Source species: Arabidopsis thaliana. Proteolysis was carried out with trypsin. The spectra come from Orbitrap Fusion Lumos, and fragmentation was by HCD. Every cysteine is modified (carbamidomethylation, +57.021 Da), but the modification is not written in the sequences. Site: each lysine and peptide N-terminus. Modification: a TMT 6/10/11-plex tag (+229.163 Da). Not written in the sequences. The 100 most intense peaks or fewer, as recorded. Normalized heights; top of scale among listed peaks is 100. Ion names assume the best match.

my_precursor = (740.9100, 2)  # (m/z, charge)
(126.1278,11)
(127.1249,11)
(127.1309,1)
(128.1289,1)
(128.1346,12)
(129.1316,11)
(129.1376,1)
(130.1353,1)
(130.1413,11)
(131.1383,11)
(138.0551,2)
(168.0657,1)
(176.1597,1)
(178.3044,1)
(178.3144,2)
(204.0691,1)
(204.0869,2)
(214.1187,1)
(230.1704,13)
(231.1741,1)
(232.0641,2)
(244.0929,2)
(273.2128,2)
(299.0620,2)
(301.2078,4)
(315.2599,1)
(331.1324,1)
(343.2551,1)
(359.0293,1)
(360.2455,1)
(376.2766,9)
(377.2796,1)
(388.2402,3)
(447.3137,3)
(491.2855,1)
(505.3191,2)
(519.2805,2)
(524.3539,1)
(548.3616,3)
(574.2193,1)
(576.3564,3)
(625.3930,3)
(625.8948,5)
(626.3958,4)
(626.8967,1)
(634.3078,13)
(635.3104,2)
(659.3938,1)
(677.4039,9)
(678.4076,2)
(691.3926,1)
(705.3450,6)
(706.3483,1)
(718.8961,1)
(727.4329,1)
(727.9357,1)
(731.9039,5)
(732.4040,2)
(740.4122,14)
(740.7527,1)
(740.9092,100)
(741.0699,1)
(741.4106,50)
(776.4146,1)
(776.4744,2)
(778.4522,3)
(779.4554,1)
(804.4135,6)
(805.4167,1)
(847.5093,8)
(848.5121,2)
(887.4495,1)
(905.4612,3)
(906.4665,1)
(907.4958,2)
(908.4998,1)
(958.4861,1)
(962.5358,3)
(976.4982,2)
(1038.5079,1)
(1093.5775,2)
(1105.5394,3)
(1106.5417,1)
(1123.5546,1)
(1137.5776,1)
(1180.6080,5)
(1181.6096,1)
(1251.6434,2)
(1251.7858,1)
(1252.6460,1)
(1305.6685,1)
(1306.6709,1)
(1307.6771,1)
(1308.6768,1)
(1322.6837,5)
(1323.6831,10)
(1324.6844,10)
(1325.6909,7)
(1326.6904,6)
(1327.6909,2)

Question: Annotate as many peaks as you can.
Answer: 376.2766 y1 +K | 505.3191 y2 +E | 576.3564 y3 +A | 677.4039 y4 +T | 776.4744 y5 +V | 847.5093 y6 +A | 962.5358 y7 +D | 1093.5775 y8 +M | 1180.6080 y9 +S | 301.2078 b1 +A | 388.2402 b2 +S | 519.2805 b3 +M | 634.3078 b4 +D | 705.3450 b5 +A | 804.4135 b6 +V | 905.4612 b7 +T | 976.4982 b8 +A | 1105.5394 b9 +E | 659.3938 y4-18 | 887.4495 b7-18 | 958.4861 b8-18 | 273.2128 a1 | 360.2455 a2 | 491.2855 a3 | 776.4146 a6 | 731.9039 parent-18^2 | 740.9092 parent^2 | 230.1704 whole tag | 126.1278 reporter | 127.1249 reporter | 127.1309 reporter | 128.1289 reporter | 128.1346 reporter | 129.1316 reporter | 129.1376 reporter | 130.1353 reporter | 130.1413 reporter | 131.1383 reporter | 231.1741 whole tag+i | 377.2796 y1+i | 635.3104 b4+i | 678.4076 y4+i | 706.3483 b5+i | 732.4040 parent-18^2+i | 741.4106 parent^2+i | 805.4167 b6+i | 848.5121 y6+i | 906.4665 b7+i | 1106.5417 b9+i | 1181.6096 y9+i

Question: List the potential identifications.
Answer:
1) ASMDAVTAEK	almost certain, 99%